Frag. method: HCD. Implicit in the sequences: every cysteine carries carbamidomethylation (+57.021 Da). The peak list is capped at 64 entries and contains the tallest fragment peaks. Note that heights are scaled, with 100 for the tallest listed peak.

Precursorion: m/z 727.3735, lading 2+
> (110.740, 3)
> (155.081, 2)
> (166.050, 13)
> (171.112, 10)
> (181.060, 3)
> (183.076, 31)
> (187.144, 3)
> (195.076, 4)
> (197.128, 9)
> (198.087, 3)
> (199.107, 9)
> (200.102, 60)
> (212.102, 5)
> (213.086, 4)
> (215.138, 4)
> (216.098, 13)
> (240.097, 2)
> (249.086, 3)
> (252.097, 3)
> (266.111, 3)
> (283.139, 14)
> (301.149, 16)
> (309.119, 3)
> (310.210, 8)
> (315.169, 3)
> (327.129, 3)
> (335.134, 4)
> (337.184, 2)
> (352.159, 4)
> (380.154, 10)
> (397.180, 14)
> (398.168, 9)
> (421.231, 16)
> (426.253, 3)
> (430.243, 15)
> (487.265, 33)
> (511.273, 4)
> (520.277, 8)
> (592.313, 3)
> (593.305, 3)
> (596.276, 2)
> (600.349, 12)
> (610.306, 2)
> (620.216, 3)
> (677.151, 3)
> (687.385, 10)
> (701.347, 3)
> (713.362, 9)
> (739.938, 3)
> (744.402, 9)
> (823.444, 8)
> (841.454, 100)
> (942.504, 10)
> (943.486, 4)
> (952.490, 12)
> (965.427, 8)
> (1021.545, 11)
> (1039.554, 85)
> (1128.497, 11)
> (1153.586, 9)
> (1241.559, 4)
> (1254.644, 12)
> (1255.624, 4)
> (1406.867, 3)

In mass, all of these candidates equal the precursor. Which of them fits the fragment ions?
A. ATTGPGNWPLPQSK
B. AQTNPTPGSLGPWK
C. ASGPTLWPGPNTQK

Answer: B

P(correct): 99%
Matched peaks: {"430.243": "y(3)", "487.265": "y(4)", "600.349": "y(5)", "687.385": "y(6)", "744.402": "y(7)", "841.454": "y(8)", "421.231": "y(8)^2", "942.504": "y(9)", "1039.554": "y(10)", "520.277": "y(10)^2", "1153.586": "y(11)", "1254.644": "y(12)", "200.102": "b(2)", "301.149": "b(3)", "823.444": "y(8)-18", "1021.545": "y(10)-18", "511.273": "y(10)-18^2", "183.076": "b(2)-17", "283.139": "b(3)-18", "397.180": "b(4)-18", "398.168": "b(4)-17", "155.081": "internal-PG", "171.112": "internal-LG", "198.087": "internal-TN-18", "199.107": "internal-PT", "212.102": "internal-NP", "216.098": "internal-TN"}